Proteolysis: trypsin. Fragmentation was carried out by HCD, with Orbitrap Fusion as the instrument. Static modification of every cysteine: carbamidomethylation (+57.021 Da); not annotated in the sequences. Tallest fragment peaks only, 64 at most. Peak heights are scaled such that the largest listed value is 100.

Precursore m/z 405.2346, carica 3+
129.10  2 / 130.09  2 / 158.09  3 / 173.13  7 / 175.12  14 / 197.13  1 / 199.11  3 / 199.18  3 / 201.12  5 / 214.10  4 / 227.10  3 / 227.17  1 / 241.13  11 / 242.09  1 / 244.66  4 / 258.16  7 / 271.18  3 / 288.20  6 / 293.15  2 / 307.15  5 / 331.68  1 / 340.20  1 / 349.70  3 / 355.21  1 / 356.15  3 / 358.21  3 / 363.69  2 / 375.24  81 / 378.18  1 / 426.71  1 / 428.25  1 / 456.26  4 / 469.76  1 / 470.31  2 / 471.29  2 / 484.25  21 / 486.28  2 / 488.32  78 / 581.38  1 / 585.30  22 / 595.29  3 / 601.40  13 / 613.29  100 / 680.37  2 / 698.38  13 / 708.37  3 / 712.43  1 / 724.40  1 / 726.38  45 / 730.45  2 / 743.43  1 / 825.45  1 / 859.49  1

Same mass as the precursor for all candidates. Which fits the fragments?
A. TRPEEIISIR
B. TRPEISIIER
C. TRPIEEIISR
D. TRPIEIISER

The answer is TRPEEIISIR, option A.

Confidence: firm, 99%
Ions assigned:
mz,ion
613.29,b5
375.24,y3
488.32,y4
726.38,b6
585.30,a5
484.25,b4
175.12,y1
601.40,y5
698.38,a6
241.13,b2-NH3
258.16,b2
173.13,int(IS-CO)
288.20,y2
307.15,b5++
201.12,int(IS)
244.66,y4++
456.26,a4
708.37,b6-H2O
158.09,y1-NH3
356.15,int(PEE)
358.21,y3-NH3
199.18,int(II-CO)
199.11,int(PE-CO)
271.18,y2-NH3
595.29,b5-H2O
227.10,int(PE)
471.29,y4-NH3
470.31,y4-H2O
730.45,y6
363.69,b6++
469.76,y8-H2O++
712.43,y6-H2O
859.49,y7
227.17,int(II)
355.21,b3